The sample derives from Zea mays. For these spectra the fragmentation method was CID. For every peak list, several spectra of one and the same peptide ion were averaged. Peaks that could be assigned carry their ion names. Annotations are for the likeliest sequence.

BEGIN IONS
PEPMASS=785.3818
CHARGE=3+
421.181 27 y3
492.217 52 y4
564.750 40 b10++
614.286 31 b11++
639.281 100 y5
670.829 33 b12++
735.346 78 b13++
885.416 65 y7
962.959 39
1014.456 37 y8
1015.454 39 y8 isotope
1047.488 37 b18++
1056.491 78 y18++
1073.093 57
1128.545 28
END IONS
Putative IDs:
* LEGMGFNHELVLEVFFAC[Carbamidomethyl]NK 99%
Elemental formula: C107H160N26O30S2 | Intensity explained: 83% | Bond coverage: 9 of 19 | Residues the ladder does not order: L1-E2, G3-L10, V14-F15, N19-K20